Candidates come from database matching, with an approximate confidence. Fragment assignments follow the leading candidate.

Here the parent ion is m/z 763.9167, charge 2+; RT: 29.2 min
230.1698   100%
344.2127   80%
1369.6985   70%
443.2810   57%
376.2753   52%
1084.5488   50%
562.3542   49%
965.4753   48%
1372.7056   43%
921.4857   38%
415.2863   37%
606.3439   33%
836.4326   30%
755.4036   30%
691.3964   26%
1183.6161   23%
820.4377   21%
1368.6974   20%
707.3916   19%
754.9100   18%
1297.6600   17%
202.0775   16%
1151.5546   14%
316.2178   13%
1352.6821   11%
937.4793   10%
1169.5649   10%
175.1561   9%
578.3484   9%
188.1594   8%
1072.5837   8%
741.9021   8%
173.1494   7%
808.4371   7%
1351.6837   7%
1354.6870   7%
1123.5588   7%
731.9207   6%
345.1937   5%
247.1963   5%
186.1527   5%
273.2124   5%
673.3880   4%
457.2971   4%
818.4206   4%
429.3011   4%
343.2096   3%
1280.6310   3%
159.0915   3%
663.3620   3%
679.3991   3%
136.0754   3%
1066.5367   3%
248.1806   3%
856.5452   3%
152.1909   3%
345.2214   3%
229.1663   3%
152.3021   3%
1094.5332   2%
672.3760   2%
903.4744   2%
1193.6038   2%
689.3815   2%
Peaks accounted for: 230.1698 [intact tag] | 344.2127 [b1] | 443.2810 [b2] | 376.2753 [y1] | 1084.5488 [y6] | 562.3542 [y2] | 965.4753 [b6] | 921.4857 [y5] | 415.2863 [a2] | 606.3439 [b3] | 836.4326 [b5] | 755.4036 [parent-NH3 2+] | 691.3964 [y3] | 1183.6161 [y7] | 820.4377 [y4] | 707.3916 [b4] | 754.9100 [parent-H2O 2+] | 1151.5546 [b7] | 316.2178 [a1] | 937.4793 [a6] | 578.3484 [a3] | 808.4371 [a5] | 1123.5588 [a7] | 673.3880 [y3-H2O] | 818.4206 [b5-H2O] | 159.0915 [immonium W] | 679.3991 [a4] | 136.0754 [immonium Y] | 1066.5367 [y6-H2O] | 903.4744 [y5-H2O] | 689.3815 [b4-H2O]
Candidates, best first:
  (+229.16)-NVYTEEWK(+229.16) | 99%
PTMs: a TMT 6/10/11-plex tag on the N-terminus and a TMT 6/10/11-plex tag on K8; Chemical formula: C65[13C]8H109N13[15N]2O20; Calculated mass: 1525.8182 Da; Mass error: +0.4 ppm; Matched intensity: 72%; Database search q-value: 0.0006; Precursor neutral mass: 1525.819 Da

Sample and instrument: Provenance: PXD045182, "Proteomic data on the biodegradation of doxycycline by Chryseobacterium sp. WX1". The sample was sourced from Chryseobacterium sp. P567. Experimental condition: strain: WX1; material: cells; time: 24 h; medium: doxycycline degradation medium. Digestion: trypsin. MS instrument: Orbitrap Exploris 480 | fragmentation: HCD.